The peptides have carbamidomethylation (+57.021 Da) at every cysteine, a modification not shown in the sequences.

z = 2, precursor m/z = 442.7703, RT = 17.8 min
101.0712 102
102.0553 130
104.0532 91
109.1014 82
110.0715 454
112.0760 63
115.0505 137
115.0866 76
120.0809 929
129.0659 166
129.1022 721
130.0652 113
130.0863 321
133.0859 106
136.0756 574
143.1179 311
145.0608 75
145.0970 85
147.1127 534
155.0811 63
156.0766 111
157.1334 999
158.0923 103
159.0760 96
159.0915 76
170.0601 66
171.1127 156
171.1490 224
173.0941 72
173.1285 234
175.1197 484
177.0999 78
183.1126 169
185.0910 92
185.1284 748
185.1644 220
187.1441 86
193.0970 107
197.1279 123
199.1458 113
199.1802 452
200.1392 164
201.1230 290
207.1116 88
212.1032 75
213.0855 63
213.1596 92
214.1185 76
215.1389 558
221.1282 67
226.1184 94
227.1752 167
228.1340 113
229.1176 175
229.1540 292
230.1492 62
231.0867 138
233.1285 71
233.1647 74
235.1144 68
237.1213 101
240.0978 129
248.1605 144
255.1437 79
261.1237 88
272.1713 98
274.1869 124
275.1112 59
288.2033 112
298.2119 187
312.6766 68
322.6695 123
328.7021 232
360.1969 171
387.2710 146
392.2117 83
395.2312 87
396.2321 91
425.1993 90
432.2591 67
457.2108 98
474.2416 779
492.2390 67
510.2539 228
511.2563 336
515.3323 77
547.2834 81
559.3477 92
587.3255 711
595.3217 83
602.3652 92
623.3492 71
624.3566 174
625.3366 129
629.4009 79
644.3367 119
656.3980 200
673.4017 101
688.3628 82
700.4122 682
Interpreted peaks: 175.1197 y1 +R, 360.1969 y3 +GQ, 474.2416 y4 +N, 587.3255 y5 +I, 700.4122 y6 +L, 185.1284 b2 +AL, 298.2119 b3 +L, 158.0923 y1-NH3, 457.2108 y4-NH3, 157.1334 a2, 101.0712 imm. Q
Candidates: {"ALLINGQR": "70%", "ALIINGQR": "30%"}
Mass alone cannot separate the I and L versions.
Neutral mass: 883.526 Da

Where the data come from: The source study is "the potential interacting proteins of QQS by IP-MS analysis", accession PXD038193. The sample was sourced from Arabidopsis thaliana. The sample: material: anthers; time: flower stage 12-15; genotype: QQS overexpression (35S:QQS-Flag); extract: anti-FLAG immunoprecipitation. Protease: trypsin. Instrument = LTQ; fragmentation = HCD.